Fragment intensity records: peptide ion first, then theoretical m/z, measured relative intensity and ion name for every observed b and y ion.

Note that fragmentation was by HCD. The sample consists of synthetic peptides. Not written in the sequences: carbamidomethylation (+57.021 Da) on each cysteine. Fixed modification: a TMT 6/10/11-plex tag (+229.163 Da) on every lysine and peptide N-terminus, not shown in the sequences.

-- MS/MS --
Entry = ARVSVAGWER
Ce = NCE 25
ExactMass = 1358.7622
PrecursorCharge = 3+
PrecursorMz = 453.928
m/z (Th);Relative;Ion
175.119;0.660;y1+
229.158;0.150;b2++
245.624;0.010;y3++
278.692;0.030;b3++
304.162;0.020;y2+
309.653;0.030;y5++
322.208;0.060;b4++
371.742;0.050;b5++
407.261;0.050;b6++
435.772;0.150;b7++
490.241;0.040;y3+
528.811;0.350;b8++
547.262;0.210;y4+
593.333;1.000;b9++
618.299;0.300;y5+
717.368;0.070;y6+
804.400;0.060;y7+
870.536;0.040;b7+
903.468;0.040;y8+
1056.615;0.020;b8+

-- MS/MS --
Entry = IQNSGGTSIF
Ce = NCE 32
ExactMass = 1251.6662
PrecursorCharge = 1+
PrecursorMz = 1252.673
m/z (Th);Relative;Ion
343.254;0.890;b1+
471.313;0.590;b2+
585.356;0.490;b3+
672.388;0.380;b4+
729.409;0.270;b5+
786.431;0.310;b6+
887.478;0.550;b7+
910.427;0.110;y9+
974.510;1.000;b8+
1087.594;0.780;b9+

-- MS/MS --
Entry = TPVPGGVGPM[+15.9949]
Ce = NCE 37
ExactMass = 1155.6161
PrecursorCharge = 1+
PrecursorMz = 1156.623
m/z (Th);Relative;Ion
166.053;0.040;y1+
263.106;0.300;y2+
320.127;0.360;y3+
331.218;0.830;b1+
419.196;0.040;y4+
428.271;0.090;b2+
476.217;0.020;y5+
527.339;1.000;b3+
533.239;0.020;y6+
624.392;0.020;b4+
630.292;0.240;y7+
681.413;0.100;b5+
738.435;0.340;b6+
826.413;0.010;y9+
837.503;0.120;b7+
894.525;0.090;b8+

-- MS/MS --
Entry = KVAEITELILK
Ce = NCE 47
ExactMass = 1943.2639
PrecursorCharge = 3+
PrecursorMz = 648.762
m/z (Th);Relative;Ion
294.218;0.150;b1++
343.752;0.200;b2++
376.276;0.680;y1+
379.270;0.340;b3++
443.792;1.000;b4++
489.360;0.610;y2+
500.334;0.310;b5++
550.858;0.320;b6++
587.428;0.190;b1+
602.444;0.240;y3+
615.379;0.330;b7++
671.921;0.040;b8++
686.497;0.070;b2+
715.528;0.100;y4+
728.463;0.020;b9++
757.534;0.080;b3+
844.570;0.060;y5+
886.576;0.220;b4+
945.618;0.040;y6+
999.660;0.040;b5+
1100.708;0.050;b6+
1229.751;0.060;b7+
1342.835;0.020;b8+

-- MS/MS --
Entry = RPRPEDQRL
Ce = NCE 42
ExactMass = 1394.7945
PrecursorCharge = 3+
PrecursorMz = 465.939
m/z (Th);Relative;Ion
132.102;0.062;y1+
193.639;0.047;b1++
288.203;0.047;y2+
320.216;0.109;b3++
368.743;0.031;b4++
379.196;0.062;y6++
386.271;0.094;b1+
416.262;1.000;y3+
433.264;0.266;b5++
483.324;0.047;b2+
490.777;0.750;b6++
505.773;0.062;y8++
531.289;0.078;y4+
554.807;0.250;b7++
660.331;0.062;y5+
757.384;0.234;y6+

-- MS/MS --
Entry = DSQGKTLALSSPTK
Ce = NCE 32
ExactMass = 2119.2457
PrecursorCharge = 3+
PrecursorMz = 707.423
m/z (Th);Relative;Ion
287.692;0.070;y3++
331.208;0.010;y4++
345.197;0.200;b1+
376.276;0.170;y1+
432.229;0.040;b2+
477.323;0.060;y2+
487.787;0.140;b5++
538.311;0.260;b6++
560.288;0.060;b3+
574.376;0.720;y3+
594.853;0.600;b7++
617.309;0.020;b4+
630.372;1.000;b8++
661.408;0.370;y4+
686.914;0.810;b9++
730.430;0.550;b10++
748.440;0.560;y5+
752.479;0.030;y10++
773.946;0.490;b11++
780.990;0.100;y11++
845.019;0.050;y12++
861.524;0.300;y6+
872.996;0.050;b13++
888.535;0.230;y13++
932.561;0.240;y7+
974.567;0.080;b5+
1045.646;0.070;y8+
1146.693;0.050;y9+
1188.699;0.020;b7+
1259.736;0.040;b8+
1372.820;0.030;b9+
1459.852;0.020;b10+
1546.884;0.020;b11+